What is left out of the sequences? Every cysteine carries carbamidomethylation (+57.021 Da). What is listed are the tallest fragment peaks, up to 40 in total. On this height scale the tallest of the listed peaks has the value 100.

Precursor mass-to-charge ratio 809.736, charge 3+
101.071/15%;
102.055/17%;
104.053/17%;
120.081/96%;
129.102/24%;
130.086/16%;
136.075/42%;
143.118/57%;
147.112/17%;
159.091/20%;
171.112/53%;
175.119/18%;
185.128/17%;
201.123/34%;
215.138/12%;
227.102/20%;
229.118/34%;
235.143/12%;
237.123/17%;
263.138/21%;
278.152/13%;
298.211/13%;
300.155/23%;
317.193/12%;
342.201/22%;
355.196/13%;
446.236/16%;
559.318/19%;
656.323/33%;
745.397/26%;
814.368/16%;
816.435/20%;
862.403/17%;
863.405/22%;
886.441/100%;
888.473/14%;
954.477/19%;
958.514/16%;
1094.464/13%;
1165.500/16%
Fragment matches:
175.119,y1 +R
317.193,y3 +AA
446.236,y4 +E
559.318,y5 +L
745.397,y6 +W
816.435,y7 +A
958.514,y9 +AA
886.441,y17++
171.112,b2 +GL
300.155,b3 +E
656.323,b6 +EQV
143.118,a2
101.071,immonium Q
102.055,immonium E
120.081,immonium F
159.091,immonium W
Best match: GLEEQVPPGFSEAQAAAWLEAAR, probability 90%
Mods: none | Molecular formula: C108H163N29O35 | Monoisotopic mass: 2426.1866 Da | Intensity explained: 54% | Cleavages seen: 10 of 22 | Protein: Four-jointed box protein 1 (FJX1, Q86VR8) | Location: 127-149 | Species: Homo sapiens

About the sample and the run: The specimen is from Homo sapiens. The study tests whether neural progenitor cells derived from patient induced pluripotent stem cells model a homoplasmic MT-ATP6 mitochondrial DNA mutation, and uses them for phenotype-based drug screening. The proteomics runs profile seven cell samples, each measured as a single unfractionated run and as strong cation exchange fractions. Experimental condition: method: strong cation exchange fractionation; extract: strong cation exchange peptide fraction; fraction: SCX fraction 4. Protease used: trypsin. Fragmentation method: HCD.